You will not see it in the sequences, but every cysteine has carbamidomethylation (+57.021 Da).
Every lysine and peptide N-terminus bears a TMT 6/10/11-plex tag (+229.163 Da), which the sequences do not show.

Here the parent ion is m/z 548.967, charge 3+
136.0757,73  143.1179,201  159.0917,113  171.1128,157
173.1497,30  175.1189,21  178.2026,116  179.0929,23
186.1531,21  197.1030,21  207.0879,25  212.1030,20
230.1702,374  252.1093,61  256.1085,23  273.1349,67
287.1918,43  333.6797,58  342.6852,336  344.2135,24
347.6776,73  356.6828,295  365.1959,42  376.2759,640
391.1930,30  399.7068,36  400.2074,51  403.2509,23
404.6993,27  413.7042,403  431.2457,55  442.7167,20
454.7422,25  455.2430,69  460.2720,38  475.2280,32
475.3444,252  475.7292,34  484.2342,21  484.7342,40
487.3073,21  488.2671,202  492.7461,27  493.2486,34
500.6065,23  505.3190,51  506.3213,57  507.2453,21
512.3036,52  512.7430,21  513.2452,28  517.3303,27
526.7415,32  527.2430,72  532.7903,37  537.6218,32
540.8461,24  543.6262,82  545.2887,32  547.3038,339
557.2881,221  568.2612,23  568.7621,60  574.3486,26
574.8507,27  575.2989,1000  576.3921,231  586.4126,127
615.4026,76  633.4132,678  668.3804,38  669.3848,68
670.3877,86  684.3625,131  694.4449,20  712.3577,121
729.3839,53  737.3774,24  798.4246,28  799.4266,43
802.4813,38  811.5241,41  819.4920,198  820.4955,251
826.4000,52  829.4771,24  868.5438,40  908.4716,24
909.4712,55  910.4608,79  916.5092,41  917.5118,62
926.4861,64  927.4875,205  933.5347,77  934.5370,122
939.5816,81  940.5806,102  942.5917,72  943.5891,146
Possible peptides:
#1 GGSGSHNWGTVK - 99%
Matched intensity: 58%
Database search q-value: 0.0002
Source protein: SERPINE1 mRNA-binding protein 1 (Serbp1, Q9CY58)
Location: 217-228
Residues whose order the peaks leave open: none
Peaks accounted for: [(575.2989, "b5"), (633.4132, "y4"), (376.2759, "y1"), (413.7042, "b7^2"), (230.1702, "cleaved tag"), (547.3038, "a5"), (356.6828, "b6^2"), (475.3444, "y2"), (576.3921, "y3"), (557.2881, "b5-18"), (488.2671, "b4"), (819.4920, "y5"), (684.3625, "a6"), (712.3577, "b6"), (159.0917, "immonium W"), (933.5347, "y6"), (615.4026, "y4-18"), (347.6776, "b6-18^2"), (252.1093, "internal HN"), (431.2457, "b3"), (826.4000, "b7"), (287.1918, "b1"), (916.5092, "y6-17"), (460.2720, "a4"), (526.7415, "b9-17^2"), (404.6993, "b7-18^2"), (344.2135, "b2"), (403.2509, "a3")]

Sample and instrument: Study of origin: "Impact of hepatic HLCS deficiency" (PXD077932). The origin of the sample is Mus musculus. Recorded for this sample: run type: fraction series; material: liver; genotype: Hlcs floxed; time: 24 h fasted; tmt mix: eGFP-injected control and iCre-injected Hlcs liver knockout; fraction: 6. The digest was prepared with trypsin. Acquisition details: instrument Orbitrap Fusion Lumos, fragmentation HCD.